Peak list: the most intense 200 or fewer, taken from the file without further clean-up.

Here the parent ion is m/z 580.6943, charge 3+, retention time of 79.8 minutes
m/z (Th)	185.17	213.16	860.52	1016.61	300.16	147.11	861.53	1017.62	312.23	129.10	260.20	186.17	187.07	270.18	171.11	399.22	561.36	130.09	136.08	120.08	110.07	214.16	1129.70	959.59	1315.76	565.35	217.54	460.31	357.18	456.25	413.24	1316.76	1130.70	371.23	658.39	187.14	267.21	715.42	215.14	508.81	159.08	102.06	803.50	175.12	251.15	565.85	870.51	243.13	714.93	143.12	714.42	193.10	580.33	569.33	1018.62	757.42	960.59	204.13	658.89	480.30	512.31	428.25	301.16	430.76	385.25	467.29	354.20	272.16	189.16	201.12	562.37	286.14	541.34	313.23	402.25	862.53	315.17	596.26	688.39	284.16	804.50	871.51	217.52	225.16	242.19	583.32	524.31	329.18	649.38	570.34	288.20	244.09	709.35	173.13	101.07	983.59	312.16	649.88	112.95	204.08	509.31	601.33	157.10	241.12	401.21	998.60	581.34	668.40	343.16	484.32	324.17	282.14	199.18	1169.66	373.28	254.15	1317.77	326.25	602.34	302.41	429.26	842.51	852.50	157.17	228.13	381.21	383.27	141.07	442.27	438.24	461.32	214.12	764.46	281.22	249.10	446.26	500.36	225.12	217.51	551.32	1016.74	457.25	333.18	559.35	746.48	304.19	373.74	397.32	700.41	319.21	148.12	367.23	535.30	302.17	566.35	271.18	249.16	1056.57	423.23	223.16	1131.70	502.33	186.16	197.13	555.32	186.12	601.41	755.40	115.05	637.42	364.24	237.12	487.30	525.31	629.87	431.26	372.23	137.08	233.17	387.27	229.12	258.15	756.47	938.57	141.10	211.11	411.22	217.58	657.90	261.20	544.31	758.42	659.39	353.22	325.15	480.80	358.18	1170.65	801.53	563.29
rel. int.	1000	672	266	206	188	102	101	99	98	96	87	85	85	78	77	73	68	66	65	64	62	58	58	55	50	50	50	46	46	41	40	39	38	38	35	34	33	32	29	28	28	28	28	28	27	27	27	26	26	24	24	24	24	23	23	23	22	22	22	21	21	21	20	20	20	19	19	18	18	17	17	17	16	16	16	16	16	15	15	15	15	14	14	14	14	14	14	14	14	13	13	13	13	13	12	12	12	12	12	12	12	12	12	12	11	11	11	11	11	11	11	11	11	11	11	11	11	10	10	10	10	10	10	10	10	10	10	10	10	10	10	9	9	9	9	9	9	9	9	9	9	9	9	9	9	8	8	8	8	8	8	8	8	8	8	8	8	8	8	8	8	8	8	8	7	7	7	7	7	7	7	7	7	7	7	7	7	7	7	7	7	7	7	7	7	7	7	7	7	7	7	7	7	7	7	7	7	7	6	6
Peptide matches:
1. VLVIGELGVGK[+114.0429]TSIIK (99%)
PTMs: a diglycine remnant of ubiquitin on K11 | Formula: C79H142N20O23 | Calculated mass: 1739.0557 Da | Backbone bonds with an ion: 14 of 15 | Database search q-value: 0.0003 | Organism: Homo sapiens | Measured neutral mass: 1739.061 Da | Residues the ladder does not order: V1-L2
Peak annotations:
- 102.06: E immonium
- 129.10: y1-H2O
- 130.09: y1-NH3
- 143.12: internal-IG-CO
- 147.11: y1
- 148.12: y1 isotope
- 157.10: internal-GV
- 159.08: internal-GE-CO
- 171.11: internal-IG
- 173.13: internal-SI-CO
- 185.17: a2
- 186.17: a2 isotope
- 187.07: internal-GE
- 187.14: y3++
- 201.12: internal-SI
- 213.16: b2
- 214.12: internal-GVG
- 214.16: b2 isotope
- 215.14: internal-EL-CO
- 225.12: internal-EL-H2O
- 242.19: y2-H2O
- 243.13: internal-EL
- 260.20: y2
- 261.20: y2 isotope
- 270.18: internal-VIG
- 271.18: internal-VIG isotope
- 282.14: internal-IGE-H2O
- 284.16: internal-TSI-H2O
- 300.16: internal-IGE
- 301.16: internal-IGE isotope
- 302.17: internal-TSI
- 312.23: b3
- 313.23: b3 isotope
- 326.25: internal-LVI
- 357.18: internal-GELG
- 358.18: internal-GELG isotope
- 373.28: y3
- 383.27: internal-LVIG
- 399.22: internal-VIGE
- 401.21: internal-GK[+114.0429]T
- 402.25: y6++
- 413.24: internal-IGEL
- 430.76: y7++
- 431.26: y7++ isotope
- 460.31: y4
- 461.32: y4 isotope
- 480.30: y8++
- 480.80: y8++ isotope
- 508.81: y9++
- 509.31: y9++ isotope
- 544.31: internal-K[+114.0429]TSI
- 561.36: y5
- 562.37: y5 isotope
- 565.35: y10++
- 565.85: y10++ isotope
- 566.35: y10++ 2nd isotope
- 629.87: y11++
- 649.38: y12-H2O++
- 649.88: y12-H2O++ isotope
- 658.39: y12++
- 658.89: y12++ isotope
- 659.39: y12++ 2nd isotope
- 714.93: y13++
- 715.42: y13++ isotope
- 764.46: y14++
- 803.50: y6
- 804.50: y6 isotope
- 842.51: y7-H2O
- 860.52: y7
- 861.53: y7 isotope
- 862.53: y7 2nd isotope
- 959.59: y8
- 960.59: y8 isotope
- 998.60: y9-H2O
- 1016.61: y9
- 1017.62: y9 isotope
- 1018.62: y9 2nd isotope
- 1129.70: y10
- 1130.70: y10 isotope
- 1131.70: y10 2nd isotope
- 1315.76: y12
- 1316.76: y12 isotope
- 1317.77: y12 2nd isotope

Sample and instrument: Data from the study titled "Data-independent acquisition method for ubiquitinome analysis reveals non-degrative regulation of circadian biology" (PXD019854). The biological material was derived from Homo sapiens. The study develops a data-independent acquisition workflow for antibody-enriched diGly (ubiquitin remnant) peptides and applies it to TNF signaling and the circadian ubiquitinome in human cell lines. Recorded for this sample: strain: U2OS; material: cells; treatment: MG132 (proteasome inhibitor); dose: 10 µM; time: 4 h; medium: DMEM with 10% fetal bovine serum; extract: diGly (K-ε-GG) antibody enrichment; fraction: pool P2. Digest: trypsin. Mass spectrometer Q Exactive, fragmentation HCD.